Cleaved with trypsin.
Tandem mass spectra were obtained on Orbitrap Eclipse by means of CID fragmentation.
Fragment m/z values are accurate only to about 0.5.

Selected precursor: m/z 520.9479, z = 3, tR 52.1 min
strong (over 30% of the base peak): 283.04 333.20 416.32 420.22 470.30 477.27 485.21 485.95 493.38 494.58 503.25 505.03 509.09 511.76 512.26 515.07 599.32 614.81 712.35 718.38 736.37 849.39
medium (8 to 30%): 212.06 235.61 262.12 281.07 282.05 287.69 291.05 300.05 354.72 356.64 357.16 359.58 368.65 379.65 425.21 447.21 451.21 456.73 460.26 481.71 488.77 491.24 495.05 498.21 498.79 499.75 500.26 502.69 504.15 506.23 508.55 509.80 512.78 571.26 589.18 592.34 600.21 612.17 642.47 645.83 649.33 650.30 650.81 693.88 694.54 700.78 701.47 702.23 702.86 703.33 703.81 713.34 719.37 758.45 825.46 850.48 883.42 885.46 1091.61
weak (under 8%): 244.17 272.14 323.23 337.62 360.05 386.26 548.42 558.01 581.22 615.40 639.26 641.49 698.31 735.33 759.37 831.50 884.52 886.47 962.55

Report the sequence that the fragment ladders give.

The precursor ion (m/z 520.9479, charge 3+) has a neutral mass of 1559.822 Da.

y ions in order from the C-terminus, measured from water plus a proton (19.018):
y2 262.12: +243.10 = a gap, perhaps D + Q, or E + N, or G + W, or R + S
y3 333.20: +71.08 = A
y4 470.30: +137.10 = H
y5 599.32: +129.02 = E
y6 712.35: +113.03 = L/I
y7 825.46: +113.11 = L/I
Delta (MH+ - last y): 735.37 = an open gap

Series: b; read from: N-terminus; start: a proton (1.007):
b1 420.22: +419.21 = D with the terminal +304.21
b2 491.24: +71.02 = A
b3 592.34: +101.10 = T
b4 649.33: +56.99 = G
b5 736.37: +87.04 = S
b6 849.39: +113.02 = L/I
b7 962.55: +113.16 = L/I
b8 1091.61: +129.06 = E

Sequence with mass gaps: [+304.2071]-DATGSLLEHA{243.10}. I and L are not distinguished.

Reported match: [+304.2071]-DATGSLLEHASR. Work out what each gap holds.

SR weighs 243.133, for the gap of 243.10.
The whole peptide comes to 1559.823 Da, against 1559.822 measured.

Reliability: 99%
Peak assignments:
262.12  y2
333.20  y3
470.30  y4
235.61  y4++
599.32  y5
712.35  y6
356.64  y6++
825.46  y7
456.73  y8++
485.21  y9++
571.26  y11++
420.22  b1
491.24  b2
592.34  b3
649.33  b4
736.37  b5
849.39  b6
425.21  b6++
962.55  b7
481.71  b7++
1091.61  b8
614.81  b9++
650.30  b10++
693.88  b11++
244.17  y2-H2O
581.22  y5-H2O
718.38  b5-H2O
831.50  b6-H2O
416.32  b6-H2O++
641.49  b10-H2O++
515.07  p-H2O+++
600.21  y5 isotope
713.34  y6 isotope
719.37  b5-H2O isotope
850.48  b6 isotope